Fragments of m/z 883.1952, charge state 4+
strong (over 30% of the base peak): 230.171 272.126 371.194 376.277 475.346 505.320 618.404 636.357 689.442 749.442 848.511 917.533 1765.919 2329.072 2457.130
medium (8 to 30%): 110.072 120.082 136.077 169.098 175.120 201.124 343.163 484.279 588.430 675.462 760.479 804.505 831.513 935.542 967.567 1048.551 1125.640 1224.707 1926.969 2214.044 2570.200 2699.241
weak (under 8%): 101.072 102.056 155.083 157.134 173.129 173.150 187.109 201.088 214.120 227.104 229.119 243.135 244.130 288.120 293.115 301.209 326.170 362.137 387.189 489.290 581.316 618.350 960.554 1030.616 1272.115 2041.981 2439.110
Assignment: [TMT6plex]-ASTFIVSIDDDEFTRDGDDQLEAAAIEK[TMT6plex]
Chance of being right: 99%
Mods: a TMT 6/10/11-plex tag on the N-terminus and a TMT 6/10/11-plex tag on K28
Precursor error: +0.1 ppm
Share of listed intensity explained: 73%
Cleavages seen: 18 of 27
Taxon: Cupriavidus necator
Observed mass: 3528.752 Da
Order not shown by the fragments: S2-T3, I8-R15, G17-D18
Peaks accounted for: 101.072 [imm Q], 102.056 [imm E], 120.082 [imm F], 169.098 [internal-VS-H2O], 173.129 [internal-SI-CO], 187.109 [internal-VS], 201.088 [internal-EA], 201.124 [internal-SI], 214.120 [internal-AAA], 229.119 [internal-ID], 230.171 [whole tag], 243.135 [internal-LE], 272.126 [internal-EAA], 301.209 [b1], 343.163 [internal-EAAA], 371.194 [internal-QLE], 376.277 [y1], 489.290 [b3], 505.320 [y2], 618.350 [b4-H2O], 618.404 [y3], 636.357 [b4], 689.442 [y4], 749.442 [b5], 760.479 [y5], 831.513 [y6], 848.511 [b6], 917.533 [b7-H2O], 935.542 [b7], 960.554 [y7], 1030.616 [b8-H2O], 1926.969 [b15], 2041.981 [b16], 2214.044 [b18], 2329.072 [b19], 2439.110 [b20-H2O], 2457.130 [b20], 2570.200 [b21], 2699.241 [b22]

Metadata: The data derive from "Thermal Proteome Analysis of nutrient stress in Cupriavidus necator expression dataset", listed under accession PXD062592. This sample is of Cupriavidus necator H16 origin. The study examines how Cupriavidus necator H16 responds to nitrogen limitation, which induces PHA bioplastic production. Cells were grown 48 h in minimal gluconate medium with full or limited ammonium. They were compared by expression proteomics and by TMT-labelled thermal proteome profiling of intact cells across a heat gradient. enzyme=trypsin. Data were collected on Q Exactive. Peaks come from MaxQuant's processed lists, in which most multiply charged fragments are given as 1+.